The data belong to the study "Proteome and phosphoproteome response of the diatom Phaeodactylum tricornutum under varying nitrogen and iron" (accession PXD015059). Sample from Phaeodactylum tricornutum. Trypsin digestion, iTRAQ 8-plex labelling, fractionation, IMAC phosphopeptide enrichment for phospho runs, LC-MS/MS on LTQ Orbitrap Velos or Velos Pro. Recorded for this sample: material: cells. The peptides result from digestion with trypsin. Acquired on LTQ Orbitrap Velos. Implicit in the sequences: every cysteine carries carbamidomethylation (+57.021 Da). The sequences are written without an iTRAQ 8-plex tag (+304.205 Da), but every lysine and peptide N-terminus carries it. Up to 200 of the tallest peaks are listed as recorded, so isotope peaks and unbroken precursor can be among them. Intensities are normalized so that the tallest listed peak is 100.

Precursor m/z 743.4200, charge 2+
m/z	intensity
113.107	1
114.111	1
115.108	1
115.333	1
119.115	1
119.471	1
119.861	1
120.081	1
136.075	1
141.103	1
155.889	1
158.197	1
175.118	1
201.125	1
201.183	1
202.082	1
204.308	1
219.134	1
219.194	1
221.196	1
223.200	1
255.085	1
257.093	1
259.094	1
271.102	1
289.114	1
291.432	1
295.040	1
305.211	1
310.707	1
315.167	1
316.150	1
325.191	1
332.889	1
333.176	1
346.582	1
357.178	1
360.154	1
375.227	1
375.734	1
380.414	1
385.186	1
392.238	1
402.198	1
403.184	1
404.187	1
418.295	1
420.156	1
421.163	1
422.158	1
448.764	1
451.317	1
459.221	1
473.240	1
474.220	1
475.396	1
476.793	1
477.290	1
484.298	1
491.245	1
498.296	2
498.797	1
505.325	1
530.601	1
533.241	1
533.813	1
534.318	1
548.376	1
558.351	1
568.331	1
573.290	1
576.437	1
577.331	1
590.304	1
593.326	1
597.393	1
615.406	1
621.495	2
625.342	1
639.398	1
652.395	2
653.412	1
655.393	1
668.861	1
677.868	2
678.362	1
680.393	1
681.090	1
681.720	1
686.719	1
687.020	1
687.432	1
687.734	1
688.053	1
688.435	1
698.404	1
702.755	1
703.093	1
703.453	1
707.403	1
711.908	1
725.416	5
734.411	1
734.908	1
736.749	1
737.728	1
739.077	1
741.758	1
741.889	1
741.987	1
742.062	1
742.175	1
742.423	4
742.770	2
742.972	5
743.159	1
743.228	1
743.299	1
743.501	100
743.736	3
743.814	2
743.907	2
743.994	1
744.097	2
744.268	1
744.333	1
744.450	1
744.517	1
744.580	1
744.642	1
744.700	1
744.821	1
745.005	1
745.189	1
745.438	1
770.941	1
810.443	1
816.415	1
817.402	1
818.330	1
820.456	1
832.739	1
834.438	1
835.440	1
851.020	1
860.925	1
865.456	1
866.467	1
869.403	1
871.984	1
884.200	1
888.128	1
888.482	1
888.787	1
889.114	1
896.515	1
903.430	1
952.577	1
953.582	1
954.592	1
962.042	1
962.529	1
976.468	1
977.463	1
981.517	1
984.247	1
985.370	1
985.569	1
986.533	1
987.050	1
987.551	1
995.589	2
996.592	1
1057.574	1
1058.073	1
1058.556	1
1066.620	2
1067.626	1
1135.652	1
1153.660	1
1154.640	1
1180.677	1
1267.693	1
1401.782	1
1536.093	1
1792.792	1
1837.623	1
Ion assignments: y2 at 219.13 | y3 at 333.18 | y5 at 491.25 | y6 at 590.30 | y8 at 834.44 | y9 at 981.52 | b1 at 392.24 | b2 at 505.33 | b3 at 652.40 | b5 at 896.52 | b6 at 995.59 | b7 at 1066.62 | b8 at 1153.66 | b9 at 1267.69 | y2-H2O at 201.13 | y3-H2O at 315.17 | y3-NH3 at 316.15 | y4-H2O at 402.20 | y4-NH3 at 403.18 | y5-H2O at 473.24 | y5-NH3 at 474.22 | y6-NH3 at 573.29 | y8-H2O at 816.42 | y8-NH3 at 817.40 | b8-H2O at 1135.65 | parent-H2O++ at 734.41 | SNS-H2O internal at 271.10 | SNS internal at 289.11 | cleaved tag at 305.21 | tag reporter at 113.11 | tag reporter at 114.11 | tag reporter at 115.11 | tag reporter at 119.12 | y4-NH3 isotope at 404.19 | parent-H2O++ isotope at 734.91 | y8 isotope at 835.44 | b6 isotope at 996.59 | b7 isotope at 1067.63
Best hit: SLFPFVASNSI [high, 99%]
Molecular formula: C63[13C]7H108N15[15N]O19 | Calculated mass: 1484.8182 Da | Mass error: +4.9 ppm | Cleavages seen: 8 of 10 | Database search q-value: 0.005